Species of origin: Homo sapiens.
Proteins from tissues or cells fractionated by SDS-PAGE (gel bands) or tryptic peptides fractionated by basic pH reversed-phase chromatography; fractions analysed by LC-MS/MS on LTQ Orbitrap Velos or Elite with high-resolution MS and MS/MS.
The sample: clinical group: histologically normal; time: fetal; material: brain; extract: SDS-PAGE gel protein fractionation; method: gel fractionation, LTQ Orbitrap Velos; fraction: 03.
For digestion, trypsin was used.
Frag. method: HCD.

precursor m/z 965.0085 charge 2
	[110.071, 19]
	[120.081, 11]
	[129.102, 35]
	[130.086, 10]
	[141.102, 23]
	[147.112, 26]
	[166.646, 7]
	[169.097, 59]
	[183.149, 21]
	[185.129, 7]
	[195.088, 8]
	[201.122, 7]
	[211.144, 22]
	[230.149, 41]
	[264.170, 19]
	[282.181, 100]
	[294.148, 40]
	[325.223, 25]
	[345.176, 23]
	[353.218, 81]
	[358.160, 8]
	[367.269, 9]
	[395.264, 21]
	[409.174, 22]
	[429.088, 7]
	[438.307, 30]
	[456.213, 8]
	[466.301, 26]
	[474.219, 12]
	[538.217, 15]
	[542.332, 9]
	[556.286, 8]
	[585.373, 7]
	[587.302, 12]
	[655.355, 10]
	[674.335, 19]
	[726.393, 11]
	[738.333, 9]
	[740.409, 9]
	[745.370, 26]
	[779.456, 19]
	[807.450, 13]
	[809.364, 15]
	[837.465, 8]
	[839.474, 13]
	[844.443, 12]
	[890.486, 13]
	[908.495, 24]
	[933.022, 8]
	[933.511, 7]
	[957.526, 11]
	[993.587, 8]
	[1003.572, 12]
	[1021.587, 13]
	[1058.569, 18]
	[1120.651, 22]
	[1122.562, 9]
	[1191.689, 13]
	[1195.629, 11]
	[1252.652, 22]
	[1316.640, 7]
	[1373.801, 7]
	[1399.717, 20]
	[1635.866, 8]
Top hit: APLALFGHTLVASLEDM[Oxidation]K
Chance of being right: 0.99
Monoisotopic mass: 1928.0077 Da
Error: -2.7 ppm
Explained intensity: 90%
Backbone bonds with an ion: 14 of 17
Source protein: Microtubule-associated protein 2 (MAP2, P11137)
Residues: 221-238
Residues whose order the peaks leave open: A1-P2, G7-H8, S13-L14
Matched peaks: 110.071 (immonium H), 120.081 (immonium F), 129.102 (y1-H2O), 130.086 (y1-NH3), 141.102 (a2), 147.112 (y1), 169.097 (b2), 183.149 (internal PL-CO), 185.129 (internal LA), 195.088 (internal GH), 201.122 (internal SL), 211.144 (internal PL), 230.149 (y2-CH4SO), 264.170 (b3-H2O), 282.181 (b3), 294.148 (y2), 325.223 (a4), 345.176 (y3-CH4SO), 353.218 (b4), 358.160 (internal LED), 395.264 (internal PLAL), 409.174 (y3), 438.307 (a5), 466.301 (b5), 474.219 (y4-CH4SO), 538.217 (y4), 542.332 (internal PLALF), 587.302 (y5-CH4SO), 674.335 (y6-CH4SO), 738.333 (y6), 745.370 (y7-CH4SO), 779.456 (a8), 807.450 (b8), 809.364 (y7), 844.443 (y8-CH4SO), 890.486 (b9-H2O), 908.495 (b9), 957.526 (y9-CH4SO), 993.587 (a10), 1003.572 (b10-H2O), 1021.587 (b10), 1058.569 (y10-CH4SO), 1120.651 (b11), 1122.562 (y10), 1191.689 (b12), 1195.629 (y11-CH4SO), 1252.652 (y12-CH4SO), 1316.640 (y12), 1373.801 (b14-H2O), 1399.717 (y13-CH4SO), 1635.866 (b16)